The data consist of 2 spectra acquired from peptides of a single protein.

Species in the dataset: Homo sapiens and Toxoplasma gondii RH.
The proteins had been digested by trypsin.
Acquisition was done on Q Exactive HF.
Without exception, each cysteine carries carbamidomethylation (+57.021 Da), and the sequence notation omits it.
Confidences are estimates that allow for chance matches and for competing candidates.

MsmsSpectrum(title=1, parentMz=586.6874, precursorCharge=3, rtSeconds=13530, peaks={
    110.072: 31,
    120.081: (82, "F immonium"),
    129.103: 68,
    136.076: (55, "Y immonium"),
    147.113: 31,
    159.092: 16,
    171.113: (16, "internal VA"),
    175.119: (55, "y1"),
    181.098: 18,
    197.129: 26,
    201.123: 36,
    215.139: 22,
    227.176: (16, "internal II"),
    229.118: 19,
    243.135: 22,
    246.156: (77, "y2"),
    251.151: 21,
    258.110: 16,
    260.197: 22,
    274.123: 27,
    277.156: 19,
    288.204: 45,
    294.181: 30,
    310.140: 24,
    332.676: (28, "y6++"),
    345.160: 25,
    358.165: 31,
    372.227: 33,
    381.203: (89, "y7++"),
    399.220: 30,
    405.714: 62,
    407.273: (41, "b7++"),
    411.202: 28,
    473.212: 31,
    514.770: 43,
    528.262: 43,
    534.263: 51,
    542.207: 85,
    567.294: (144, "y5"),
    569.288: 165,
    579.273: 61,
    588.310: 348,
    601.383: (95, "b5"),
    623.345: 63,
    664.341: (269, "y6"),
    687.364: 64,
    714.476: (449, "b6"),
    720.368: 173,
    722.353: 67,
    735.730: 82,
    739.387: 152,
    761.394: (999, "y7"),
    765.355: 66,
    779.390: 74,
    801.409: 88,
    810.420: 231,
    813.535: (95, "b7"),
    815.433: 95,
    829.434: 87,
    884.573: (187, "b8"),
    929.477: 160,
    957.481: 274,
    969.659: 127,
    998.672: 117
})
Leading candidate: RIAFIIVALPPGYTAR, very high

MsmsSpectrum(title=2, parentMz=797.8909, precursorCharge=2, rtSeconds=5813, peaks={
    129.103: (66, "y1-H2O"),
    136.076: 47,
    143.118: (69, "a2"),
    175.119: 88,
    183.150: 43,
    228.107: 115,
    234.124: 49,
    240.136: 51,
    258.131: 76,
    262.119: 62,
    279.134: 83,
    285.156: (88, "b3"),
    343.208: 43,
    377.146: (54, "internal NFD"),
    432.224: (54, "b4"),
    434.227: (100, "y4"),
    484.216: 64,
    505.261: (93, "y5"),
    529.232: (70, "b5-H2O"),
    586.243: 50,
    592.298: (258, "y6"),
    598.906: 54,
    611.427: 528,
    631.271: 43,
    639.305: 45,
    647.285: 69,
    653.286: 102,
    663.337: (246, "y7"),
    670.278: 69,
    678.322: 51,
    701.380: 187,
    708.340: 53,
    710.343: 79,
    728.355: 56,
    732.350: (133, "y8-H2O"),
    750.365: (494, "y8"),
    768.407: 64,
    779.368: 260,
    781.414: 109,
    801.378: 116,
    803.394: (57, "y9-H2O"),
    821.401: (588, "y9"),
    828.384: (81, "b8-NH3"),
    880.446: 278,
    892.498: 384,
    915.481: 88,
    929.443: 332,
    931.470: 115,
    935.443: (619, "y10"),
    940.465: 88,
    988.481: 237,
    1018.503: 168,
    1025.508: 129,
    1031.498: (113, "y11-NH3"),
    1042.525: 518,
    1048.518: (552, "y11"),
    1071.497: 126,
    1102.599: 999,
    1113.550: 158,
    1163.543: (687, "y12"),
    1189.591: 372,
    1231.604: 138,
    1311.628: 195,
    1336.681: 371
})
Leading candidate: GINFDLNASASATDAK, very high

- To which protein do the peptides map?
  Tsp1 domain TSP12 (Precursor),related protein (BN1205_109500, V5BDH0, Toxoplasma gondii).

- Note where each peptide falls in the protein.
  RIAFIIVALPPGYTAR (490-505), GINFDLNASASATDAK (857-872).

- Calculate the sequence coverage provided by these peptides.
  Sequence coverage is 2% (32 of 1329 residues).